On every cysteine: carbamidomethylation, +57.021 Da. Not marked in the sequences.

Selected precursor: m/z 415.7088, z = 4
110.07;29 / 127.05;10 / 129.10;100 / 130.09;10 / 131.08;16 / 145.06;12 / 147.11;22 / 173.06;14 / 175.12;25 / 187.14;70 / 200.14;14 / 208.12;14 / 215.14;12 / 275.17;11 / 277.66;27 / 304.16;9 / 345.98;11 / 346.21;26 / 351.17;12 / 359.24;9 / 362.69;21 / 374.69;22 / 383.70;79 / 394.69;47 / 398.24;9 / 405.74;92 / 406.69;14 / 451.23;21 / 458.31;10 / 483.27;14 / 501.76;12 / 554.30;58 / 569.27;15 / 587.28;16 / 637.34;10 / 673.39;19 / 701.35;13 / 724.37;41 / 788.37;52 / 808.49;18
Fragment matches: 147.11 -> y(1) +K; 275.17 -> y(3) +GA; 346.21 -> y(4) +A; 483.27 -> y(5) +H; 554.30 -> y(6) +A; 277.66 -> y(6)(2+); 701.35 -> y(7) +M[Oxidation]; 351.17 -> y(7)(2+); 788.37 -> y(8) +S; 394.69 -> y(8)(2+); 451.23 -> y(9)(2+) +L; 501.76 -> y(10)(2+) +T; 200.14 -> b(2) +AK; 587.28 -> b(7); 129.10 -> y(1)-18; 130.09 -> y(1)-17; 637.34 -> y(7)-64; 724.37 -> y(8)-64; 362.69 -> y(8)-64(2+); 569.27 -> b(7)-18; 110.07 -> H immonium
Leading candidate: AKN[Deamidated]GAGSATLSM[Oxidation]AHAGAK
Conf.: 0.90
Modifications: deamidation on N3 and oxidation on M12; Elemental formula: C67H114N22O25S; Monoisotopic mass: 1658.8046 Da; Error: +0.9 ppm; Cleavages seen: 11 of 17; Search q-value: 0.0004; From protein: Malate dehydrogenase, mitochondrial (MDH1, P17505); Location: 234-251; Neutral mass: 1658.806 Da

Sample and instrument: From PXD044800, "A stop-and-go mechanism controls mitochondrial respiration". The sample was prepared from Saccharomyces cerevisiae. Conditions of this sample: material: mitochondria. Proteins were subjected to digestion with trypsin. Measured on Orbitrap Exploris 480.